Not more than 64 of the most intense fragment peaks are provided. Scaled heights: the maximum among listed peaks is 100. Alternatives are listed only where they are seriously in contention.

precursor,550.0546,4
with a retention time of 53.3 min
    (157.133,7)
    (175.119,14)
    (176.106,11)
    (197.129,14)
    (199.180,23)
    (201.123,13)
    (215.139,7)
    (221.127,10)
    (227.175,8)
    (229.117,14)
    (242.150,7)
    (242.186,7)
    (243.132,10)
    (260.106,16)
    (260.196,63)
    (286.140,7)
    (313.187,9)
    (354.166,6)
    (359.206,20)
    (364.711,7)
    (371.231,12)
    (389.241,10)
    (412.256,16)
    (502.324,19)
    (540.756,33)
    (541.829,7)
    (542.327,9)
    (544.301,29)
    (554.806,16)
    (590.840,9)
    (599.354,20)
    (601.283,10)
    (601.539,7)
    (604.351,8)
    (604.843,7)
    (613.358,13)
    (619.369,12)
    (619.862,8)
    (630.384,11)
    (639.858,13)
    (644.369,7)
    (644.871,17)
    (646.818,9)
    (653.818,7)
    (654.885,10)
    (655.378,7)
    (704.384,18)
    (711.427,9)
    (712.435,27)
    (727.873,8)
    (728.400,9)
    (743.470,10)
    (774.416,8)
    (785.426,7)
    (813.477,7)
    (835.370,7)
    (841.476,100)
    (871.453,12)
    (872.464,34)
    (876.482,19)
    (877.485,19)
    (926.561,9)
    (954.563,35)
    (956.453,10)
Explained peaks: y(2) at 260.196; y(3) at 389.241; y(4) at 502.324; y(5) at 630.384; y(6) at 743.470; b(8) at 956.453; b(12)²⁺ at 727.873; y(2)-H2O at 242.186; y(3)-H2O at 371.231; y(5)-NH3 at 613.358; y(12)-H2O²⁺ at 712.435; a(2) at 221.127
First choice: FTQHQNTVKELQIQLELK
Confidence: 90%
Other possibilities: none in contention
Mods: none; Formula: C98H161N27O30; Calculated monoisotopic mass: 2196.1903 Da; Mass error: -0.4 ppm; Source protein: Golgin subfamily A member 4 (GOLGA4, Q13439); Location: 1453-1470; Precursor neutral mass: 2196.189 Da; Stretches of unproven order: F1-V8, K9-Q12, L17-K18

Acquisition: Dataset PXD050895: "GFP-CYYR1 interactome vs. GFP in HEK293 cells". Organism(s): Homo sapiens. Recorded for this sample: strain: HEK293; material: cell lysate; extract: GFP-Trap affinity pull-down. Digest: trypsin. MS2 spectra: HCD, acquired on Q Exactive HF-X.